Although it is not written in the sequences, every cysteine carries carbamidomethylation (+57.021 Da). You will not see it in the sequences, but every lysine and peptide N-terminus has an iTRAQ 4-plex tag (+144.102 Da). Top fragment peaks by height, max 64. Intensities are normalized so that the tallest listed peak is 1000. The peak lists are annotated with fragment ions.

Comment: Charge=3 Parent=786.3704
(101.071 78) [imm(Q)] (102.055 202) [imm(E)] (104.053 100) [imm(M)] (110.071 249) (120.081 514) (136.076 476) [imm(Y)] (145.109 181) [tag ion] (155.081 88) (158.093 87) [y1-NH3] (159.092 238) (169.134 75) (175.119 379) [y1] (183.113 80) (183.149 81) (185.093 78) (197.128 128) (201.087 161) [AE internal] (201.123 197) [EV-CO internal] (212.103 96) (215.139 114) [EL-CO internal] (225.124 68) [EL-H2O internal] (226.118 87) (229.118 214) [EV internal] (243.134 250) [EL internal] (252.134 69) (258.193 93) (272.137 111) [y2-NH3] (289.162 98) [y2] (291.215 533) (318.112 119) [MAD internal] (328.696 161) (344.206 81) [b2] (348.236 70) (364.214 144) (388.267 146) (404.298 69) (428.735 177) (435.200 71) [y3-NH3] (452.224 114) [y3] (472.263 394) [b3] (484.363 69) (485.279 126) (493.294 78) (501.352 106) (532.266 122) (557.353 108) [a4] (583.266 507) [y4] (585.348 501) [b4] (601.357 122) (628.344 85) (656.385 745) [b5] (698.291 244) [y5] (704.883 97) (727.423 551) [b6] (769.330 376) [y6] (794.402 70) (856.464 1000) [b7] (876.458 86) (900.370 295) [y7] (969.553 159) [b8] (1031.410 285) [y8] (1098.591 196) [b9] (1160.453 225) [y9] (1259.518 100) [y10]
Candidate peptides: {"AQQLAAELEVEMMADMYNR": "99%"}
Modified residues: only the fixed ones
Calculated mass: 2356.0983 Da
Explained intensity: 68%
Bonds covered: 17 of 18
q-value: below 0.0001
Protein: Mitochondrial import inner membrane translocase subunit Tim10 (Timm10, P62073)
Protein's organism: Mus musculus
Measured neutral mass: 2356.089 Da
Order taken from the database: A1-Q2

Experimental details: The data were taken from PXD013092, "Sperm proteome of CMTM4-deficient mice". Taxon: Mus musculus. The sample: material: sperm; itraq mix: Cmtm4 knockout and wild type. Proteins were subjected to digestion with trypsin. The mass spectrometer was Q Exactive.